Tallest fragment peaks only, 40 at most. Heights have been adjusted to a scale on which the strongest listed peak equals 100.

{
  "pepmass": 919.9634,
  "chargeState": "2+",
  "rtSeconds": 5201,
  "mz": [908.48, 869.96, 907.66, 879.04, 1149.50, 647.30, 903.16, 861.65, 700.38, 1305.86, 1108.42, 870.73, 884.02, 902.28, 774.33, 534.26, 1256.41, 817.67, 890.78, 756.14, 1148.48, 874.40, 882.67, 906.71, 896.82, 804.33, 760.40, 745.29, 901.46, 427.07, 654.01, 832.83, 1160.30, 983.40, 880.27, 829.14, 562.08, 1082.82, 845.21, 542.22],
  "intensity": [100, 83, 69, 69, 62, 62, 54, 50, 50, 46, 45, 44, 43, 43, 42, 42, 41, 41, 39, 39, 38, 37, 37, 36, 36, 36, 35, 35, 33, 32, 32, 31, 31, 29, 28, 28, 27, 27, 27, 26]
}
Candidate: VFSDEITETGLLDMLR, probability 90%
Modified residues: none
Monoisotopic mass: 1837.9132 Da
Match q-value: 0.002
Matched peaks: 534.26: y(4); 647.30: y(5); 760.40: y(6); 774.33: b(7)-H2O; 817.67: y(7); 1148.48: y(10)

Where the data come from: Peptides were produced with trypsin as the protease. Precursor fragmentation: CID. Fragment masses are of low resolution, good to about 0.5 m/z.